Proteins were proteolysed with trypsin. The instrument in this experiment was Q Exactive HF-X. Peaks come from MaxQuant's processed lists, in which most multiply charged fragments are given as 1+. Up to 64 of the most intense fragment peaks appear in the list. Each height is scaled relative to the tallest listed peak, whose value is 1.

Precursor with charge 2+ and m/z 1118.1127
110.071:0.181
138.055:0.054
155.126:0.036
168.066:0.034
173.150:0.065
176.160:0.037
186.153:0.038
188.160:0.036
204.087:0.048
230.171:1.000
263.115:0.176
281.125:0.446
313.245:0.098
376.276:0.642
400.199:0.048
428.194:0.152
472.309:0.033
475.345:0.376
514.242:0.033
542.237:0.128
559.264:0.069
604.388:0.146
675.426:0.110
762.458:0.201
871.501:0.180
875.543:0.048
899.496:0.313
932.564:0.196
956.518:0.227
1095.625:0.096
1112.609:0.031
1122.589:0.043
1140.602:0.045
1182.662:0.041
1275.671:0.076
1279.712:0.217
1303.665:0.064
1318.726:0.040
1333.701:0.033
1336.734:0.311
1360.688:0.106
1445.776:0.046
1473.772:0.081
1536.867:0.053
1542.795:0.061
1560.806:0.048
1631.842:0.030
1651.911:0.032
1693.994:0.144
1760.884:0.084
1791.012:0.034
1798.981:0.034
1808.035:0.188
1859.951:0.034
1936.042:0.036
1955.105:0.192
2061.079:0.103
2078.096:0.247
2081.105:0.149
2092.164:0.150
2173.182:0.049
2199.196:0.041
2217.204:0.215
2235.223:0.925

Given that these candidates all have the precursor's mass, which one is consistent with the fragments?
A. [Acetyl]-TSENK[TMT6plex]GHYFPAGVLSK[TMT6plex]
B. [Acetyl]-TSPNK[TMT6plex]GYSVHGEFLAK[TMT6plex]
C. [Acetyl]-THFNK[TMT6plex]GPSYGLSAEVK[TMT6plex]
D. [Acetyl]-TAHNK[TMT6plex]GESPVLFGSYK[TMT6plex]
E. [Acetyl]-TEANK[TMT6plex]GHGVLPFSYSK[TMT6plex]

(C)
Matching the b and y ions to the spectrum gives 3 for A, 3 for B, 28 for C, 3 for D and 3 for E.

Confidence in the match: firm
Assigned peaks: 376.276 y1, 475.345 y2, 604.388 y3, 675.426 y4, 762.458 y5, 875.543 y6, 932.564 y7, 1095.625 y8, 1182.662 y9, 1279.712 y10, 1336.734 y11, 1693.994 y12, 1808.035 y13, 1955.105 y14, 2092.164 y15, 281.125 b2, 428.194 b3, 542.237 b4, 899.496 b5, 956.518 b6, 1140.602 b8, 1303.665 b9, 1360.688 b10, 1473.772 b11, 1560.806 b12, 1631.842 b13, 1760.884 b14, 1859.951 b15, 1318.726 y11-H2O, 1791.012 y13-NH3, 263.115 b2-H2O, 1122.589 b8-H2O, 1542.795 b12-H2O, 400.199 a3, 514.242 a4, 871.501 a5, 1112.609 a8, 1275.671 a9, 1445.776 a11, 2235.223 precursor, 472.309 internal NK[TMT6plex], 110.071 immonium H, 230.171 intact tag